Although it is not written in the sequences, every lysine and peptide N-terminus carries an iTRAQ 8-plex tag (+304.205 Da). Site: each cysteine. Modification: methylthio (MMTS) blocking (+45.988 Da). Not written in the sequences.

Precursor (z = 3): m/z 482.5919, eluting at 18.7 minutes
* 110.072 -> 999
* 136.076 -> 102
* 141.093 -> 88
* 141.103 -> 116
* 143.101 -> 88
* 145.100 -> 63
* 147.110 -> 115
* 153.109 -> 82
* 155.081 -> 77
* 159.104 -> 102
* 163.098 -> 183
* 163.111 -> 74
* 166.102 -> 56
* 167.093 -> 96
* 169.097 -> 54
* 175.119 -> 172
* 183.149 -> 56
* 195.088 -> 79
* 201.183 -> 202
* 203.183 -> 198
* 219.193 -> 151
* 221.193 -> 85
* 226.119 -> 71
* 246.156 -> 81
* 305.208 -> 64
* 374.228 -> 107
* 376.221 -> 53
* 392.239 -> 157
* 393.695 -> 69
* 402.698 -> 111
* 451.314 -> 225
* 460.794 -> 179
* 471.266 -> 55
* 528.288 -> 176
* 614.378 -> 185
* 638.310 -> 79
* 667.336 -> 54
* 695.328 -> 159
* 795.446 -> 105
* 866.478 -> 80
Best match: SMN(deam)GHYK (very strong, 98%)
Mods: deamidation on N3
Intensity explained: 40%
Bonds covered: 5 of 6
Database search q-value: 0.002
Source protein: ADP-ribose pyrophosphatase, mitochondrial (NUDT9, A0A0V1FPS7)
Protein positions: 256-262
Protein's organism: Trichinella pseudospiralis
Residues the ladder does not order: M2-N3
Annotation:
* 110.072 -> 999 <imm(H)>
* 136.076 -> 102 <imm(Y)>
* 141.093 -> 88 <n/a>
* 141.103 -> 116 <n/a>
* 143.101 -> 88 <n/a>
* 145.100 -> 63 <n/a>
* 147.110 -> 115 <n/a>
* 153.109 -> 82 <n/a>
* 155.081 -> 77 <n/a>
* 159.104 -> 102 <n/a>
* 163.098 -> 183 <n/a>
* 163.111 -> 74 <n/a>
* 166.102 -> 56 <n/a>
* 167.093 -> 96 <n/a>
* 169.097 -> 54 <n/a>
* 175.119 -> 172 <n/a>
* 183.149 -> 56 <n/a>
* 195.088 -> 79 <n/a>
* 201.183 -> 202 <n/a>
* 203.183 -> 198 <n/a>
* 219.193 -> 151 <n/a>
* 221.193 -> 85 <n/a>
* 226.119 -> 71 <n/a>
* 246.156 -> 81 <n/a>
* 305.208 -> 64 <cleaved tag>
* 374.228 -> 107 <n/a>
* 376.221 -> 53 <y_3++>
* 392.239 -> 157 <b_1>
* 393.695 -> 69 <n/a>
* 402.698 -> 111 <n/a>
* 451.314 -> 225 <y_1>
* 460.794 -> 179 <n/a>
* 471.266 -> 55 <n/a>
* 528.288 -> 176 <n/a>
* 614.378 -> 185 <y_2>
* 638.310 -> 79 <b_3>
* 667.336 -> 54 <a_4>
* 695.328 -> 159 <b_4>
* 795.446 -> 105 <n/a>
* 866.478 -> 80 <n/a>

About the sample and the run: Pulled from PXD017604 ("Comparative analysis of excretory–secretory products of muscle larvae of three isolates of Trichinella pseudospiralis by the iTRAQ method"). The sample analysed here came from Trichinella pseudospiralis. The sample: material: excretory-secretory products of muscle larvae; time: muscle larva stage; isolates mixed: USA, Australia, Russia (2 channels each). Digestion enzyme: trypsin. The instrument was Q Exactive.